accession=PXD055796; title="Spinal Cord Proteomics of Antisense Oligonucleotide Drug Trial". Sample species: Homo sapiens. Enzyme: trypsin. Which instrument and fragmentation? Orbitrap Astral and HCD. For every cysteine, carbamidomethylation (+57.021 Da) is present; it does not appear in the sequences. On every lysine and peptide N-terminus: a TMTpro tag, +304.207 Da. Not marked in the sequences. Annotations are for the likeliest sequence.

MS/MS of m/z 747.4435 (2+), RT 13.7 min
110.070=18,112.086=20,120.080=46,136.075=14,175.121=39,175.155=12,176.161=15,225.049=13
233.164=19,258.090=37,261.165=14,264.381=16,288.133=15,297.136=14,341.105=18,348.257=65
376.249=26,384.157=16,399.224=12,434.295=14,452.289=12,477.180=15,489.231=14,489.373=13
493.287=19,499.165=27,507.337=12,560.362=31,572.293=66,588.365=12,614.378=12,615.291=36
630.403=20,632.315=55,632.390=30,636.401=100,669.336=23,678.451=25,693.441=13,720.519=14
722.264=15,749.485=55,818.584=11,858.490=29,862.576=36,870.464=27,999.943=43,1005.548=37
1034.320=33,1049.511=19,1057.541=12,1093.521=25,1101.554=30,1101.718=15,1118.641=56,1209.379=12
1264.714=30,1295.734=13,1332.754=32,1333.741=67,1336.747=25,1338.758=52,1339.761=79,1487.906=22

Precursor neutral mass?
In daltons, 1492.872, from (m/z − 1.00728) × 2.

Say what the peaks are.
ion	m/z
y1+	175.121
y5+	632.315
y7+	858.490
y8+	1005.548
y9+	1118.641
b1+	376.249
b3+	636.401
b4+	749.485
b5+	862.576
y5-NH3+	615.291
a1+	348.257
imm(R-NH3)	112.086
imm(F)	120.080

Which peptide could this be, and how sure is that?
{"ALFLLPCISR": "very strong, 99%"}

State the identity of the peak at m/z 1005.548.
m/z 1005.548: y8+, the last 8 residues (FLLPCISR), charge 1+.

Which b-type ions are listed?
b1, b3, b4 and b5.

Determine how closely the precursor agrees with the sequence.
The error is -2.4 ppm, given a calculated m/z of 747.4453.